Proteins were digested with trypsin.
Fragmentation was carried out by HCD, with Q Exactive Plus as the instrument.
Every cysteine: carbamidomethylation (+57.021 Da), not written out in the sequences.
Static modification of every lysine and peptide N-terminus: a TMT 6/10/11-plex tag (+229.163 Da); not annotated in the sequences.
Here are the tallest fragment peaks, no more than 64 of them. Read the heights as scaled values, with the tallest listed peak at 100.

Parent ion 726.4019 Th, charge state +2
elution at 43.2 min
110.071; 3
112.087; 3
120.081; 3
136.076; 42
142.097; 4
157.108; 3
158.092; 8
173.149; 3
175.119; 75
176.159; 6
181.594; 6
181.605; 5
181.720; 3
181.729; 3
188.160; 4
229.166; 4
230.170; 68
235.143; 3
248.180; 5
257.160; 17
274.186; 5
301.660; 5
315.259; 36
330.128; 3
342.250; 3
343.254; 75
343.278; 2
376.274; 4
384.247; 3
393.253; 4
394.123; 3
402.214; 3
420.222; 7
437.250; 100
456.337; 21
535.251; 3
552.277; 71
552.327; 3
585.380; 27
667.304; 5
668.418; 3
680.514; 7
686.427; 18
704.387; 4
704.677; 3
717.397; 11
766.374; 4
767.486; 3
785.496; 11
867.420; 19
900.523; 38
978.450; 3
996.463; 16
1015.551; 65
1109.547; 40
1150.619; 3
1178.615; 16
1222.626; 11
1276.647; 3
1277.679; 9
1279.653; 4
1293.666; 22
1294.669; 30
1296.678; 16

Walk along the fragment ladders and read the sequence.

A precursor at m/z 726.4019 with charge 2+ means a neutral mass of 1450.789 Da.

For the y series, read from the C-terminus and start from water plus a proton (19.018):
y1 175.119: +156.101 = R
y2 274.186: +99.067 = V
y3 437.250: +163.064 = Y
y4 552.277: +115.027 = D
y5 667.304: +115.027 = D
y6 766.374: +99.070 = V
y7 867.420: +101.046 = T
y8 996.463: +129.043 = E
y9 1109.547: +113.084 = L/I
From the last y ion to the intact peptide (MH+): 342.25 = L/I with the terminal +229.16

b series, N-terminal end first, starting from the mass of a proton (1.007):
b1 343.254: +342.247 = L/I with the terminal +229.16
b2 456.337: +113.083 = L/I
b3 585.380: +129.043 = E
b4 686.427: +101.047 = T
b5 785.496: +99.069 = V
b6 900.523: +115.027 = D
b7 1015.551: +115.028 = D
b8 1178.615: +163.064 = Y
b9 1277.679: +99.064 = V
From: last b ion; to: whole peptide (MH+ - H2O); difference: 156.11 = R

Peptide: IIETVDDYVR | calculated mass: 1450.787 Da. Note that the steps do not separate L from I.

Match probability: 99%
Labelled peaks:
112.09,immonium R-NH3
136.08,immonium Y
157.11,y1-H2O
158.09,y1-NH3
175.12,y1
230.17,cleaved tag
257.16,y2-NH3
274.19,y2
315.26,a1
330.13,int VDD
343.25,b1
394.12,int DDY
420.22,y3-NH3
437.25,y3
456.34,b2
535.25,y4-NH3
552.28,y4
585.38,b3
667.30,y5
668.42,b4-H2O
686.43,b4
717.40,parent-H2O++
766.37,y6
767.49,b5-H2O
785.50,b5
867.42,y7
900.52,b6
978.45,y8-H2O
996.46,y8
1015.55,b7
1109.55,y9
1150.62,a8
1178.62,b8
1277.68,b9